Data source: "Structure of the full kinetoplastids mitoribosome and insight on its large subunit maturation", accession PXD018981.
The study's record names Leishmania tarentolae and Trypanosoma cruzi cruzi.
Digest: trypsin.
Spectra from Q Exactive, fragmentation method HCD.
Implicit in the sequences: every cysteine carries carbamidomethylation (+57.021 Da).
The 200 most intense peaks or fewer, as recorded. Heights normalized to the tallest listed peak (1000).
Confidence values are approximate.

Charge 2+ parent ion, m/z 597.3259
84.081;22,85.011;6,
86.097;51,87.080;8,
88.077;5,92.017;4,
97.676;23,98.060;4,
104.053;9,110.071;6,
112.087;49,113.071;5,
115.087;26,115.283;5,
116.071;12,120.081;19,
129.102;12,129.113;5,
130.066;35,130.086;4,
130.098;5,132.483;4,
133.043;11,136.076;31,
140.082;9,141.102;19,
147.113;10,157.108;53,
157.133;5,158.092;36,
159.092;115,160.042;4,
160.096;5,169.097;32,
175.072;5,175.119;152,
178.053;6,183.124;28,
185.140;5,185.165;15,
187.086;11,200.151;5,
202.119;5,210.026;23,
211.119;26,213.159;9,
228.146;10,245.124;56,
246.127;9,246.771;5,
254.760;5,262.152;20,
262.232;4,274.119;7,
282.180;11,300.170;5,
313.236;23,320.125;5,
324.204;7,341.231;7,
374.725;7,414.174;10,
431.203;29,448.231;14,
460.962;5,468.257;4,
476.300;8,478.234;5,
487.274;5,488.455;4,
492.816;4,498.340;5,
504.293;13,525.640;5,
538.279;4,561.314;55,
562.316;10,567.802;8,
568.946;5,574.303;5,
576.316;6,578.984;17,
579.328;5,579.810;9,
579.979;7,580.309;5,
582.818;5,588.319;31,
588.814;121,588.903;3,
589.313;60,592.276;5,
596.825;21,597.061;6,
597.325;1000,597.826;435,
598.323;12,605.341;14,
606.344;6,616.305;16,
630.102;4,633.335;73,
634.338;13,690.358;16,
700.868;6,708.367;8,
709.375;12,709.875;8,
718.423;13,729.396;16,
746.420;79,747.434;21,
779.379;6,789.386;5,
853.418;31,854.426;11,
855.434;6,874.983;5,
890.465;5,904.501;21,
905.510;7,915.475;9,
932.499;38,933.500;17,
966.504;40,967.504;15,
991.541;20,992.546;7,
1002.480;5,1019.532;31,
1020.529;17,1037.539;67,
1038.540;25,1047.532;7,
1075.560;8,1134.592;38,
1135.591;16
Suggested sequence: RAIYELWSR
Conf.: confident
Modified residues: none; Chemical formula: C55H84N16O14; Calculated mass: 1192.6353 Da; Bonds covered: 8 of 8; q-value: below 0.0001; Protein's organism: Leishmania tarentolae; Order not fixed by the main ion series: none
Annotation:
- prec^2, 597.325
- prec^2 isotope, 597.826
- y1, 175.119
- prec-NH3^2, 588.814
- Imm-W, 159.092
- b6, 746.420
- b5, 633.335
- y8, 1037.539
- prec-NH3^2 isotope, 589.313
- y2-NH3, 245.124
- y4, 561.314
- y1-H2O, 157.108
- Imm-L/I, 86.097
- Imm-R-NH3, 112.087
- y7, 966.504
- b7, 932.499
- y1-NH3, 158.092
- y6, 853.418
- b8, 1019.532
- prec-H2O^2, 588.319
- Imm-Y, 136.076
- y3-NH3, 431.203
- b2-NH3, 211.119
- y8 isotope, 1038.540
- a3, 313.236
- a7, 904.501
- a8, 991.541
- y2, 262.152
- b8 isotope, 1020.529
- b7 isotope, 933.500
- b6-NH3, 729.396
- b5-NH3, 616.305
- y5, 690.358
- y7 isotope, 967.504
- y3, 448.231
- a5, 605.341
- b4, 504.293
- b5 isotope, 634.338
- a6, 718.423
- prec^2 2nd isotope, 598.323
- y6 isotope, 854.426
- y4 isotope, 562.316
- b2, 228.146
- b7-NH3, 915.475
- y2-NH3 isotope, 246.127
- a4, 476.300
- b3-NH3, 324.204
- a7 isotope, 905.510
- b3, 341.231
- a8 isotope, 992.546
- int. WS, 274.119
- y6 2nd isotope, 855.434
- a5 isotope, 606.344
- a1, 129.113
- int. YELW, 592.276
- Imm-W isotope, 160.096
- a2, 200.151
- int. LW, 300.170